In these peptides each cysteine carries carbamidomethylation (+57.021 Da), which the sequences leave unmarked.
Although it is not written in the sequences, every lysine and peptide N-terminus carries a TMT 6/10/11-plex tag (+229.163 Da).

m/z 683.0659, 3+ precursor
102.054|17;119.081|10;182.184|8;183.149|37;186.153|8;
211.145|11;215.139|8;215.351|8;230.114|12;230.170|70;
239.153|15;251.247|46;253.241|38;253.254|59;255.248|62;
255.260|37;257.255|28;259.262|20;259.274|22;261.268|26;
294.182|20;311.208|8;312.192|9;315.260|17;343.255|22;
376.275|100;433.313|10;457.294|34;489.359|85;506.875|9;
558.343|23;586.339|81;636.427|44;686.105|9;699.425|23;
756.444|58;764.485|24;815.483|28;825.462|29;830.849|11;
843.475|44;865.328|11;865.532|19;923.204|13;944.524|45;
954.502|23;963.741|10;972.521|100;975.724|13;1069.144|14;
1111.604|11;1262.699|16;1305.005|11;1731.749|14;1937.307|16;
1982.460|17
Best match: INELGSEPLTQFIK - high, 99%
Modifications: only the fixed ones; Precursor error: -0.4 ppm; Intensity explained: 63%; Bonds covered: 12 of 13; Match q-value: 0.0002; Protein: Endothelin-converting enzyme 1 (MGAL_10B028404, A0A8B6C8M8); Residues: 199-212; Organism: Mytilus galloprovincialis
Ion assignments: y1 (376.275), y2 (489.359), y3 (636.427), y4 (764.485), y5 (865.532), b1 (343.255), b2 (457.294), b3 (586.339), b4 (699.425), b5 (756.444), b6 (843.475), b7 (972.521), b6-H2O (825.462), b7-H2O (954.502), a1 (315.260), a3 (558.343), a6 (815.483), a7 (944.524), PL-CO internal (183.149), PL internal (211.145), LT internal (215.139), TQ internal (230.114), PLT-H2O internal (294.182), PLT internal (312.192), E immonium (102.054), tag ion (230.170)

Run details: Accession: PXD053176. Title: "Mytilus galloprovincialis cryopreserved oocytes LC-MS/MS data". Organism: Mytilus galloprovincialis. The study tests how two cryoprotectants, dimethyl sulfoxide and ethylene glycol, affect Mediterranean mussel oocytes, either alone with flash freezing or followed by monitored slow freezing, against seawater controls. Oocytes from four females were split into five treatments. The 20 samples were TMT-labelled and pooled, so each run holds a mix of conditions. Conditions of this sample: material: oocytes; multiplexed conditions: seawater control, DMSO 1.5 M, ethylene glycol 1.5 M, each cryoprotectant with flash freezing or monitored slow freezing; fraction: 5. Proteolytic enzyme: trypsin. Instrument = LTQ Orbitrap Elite.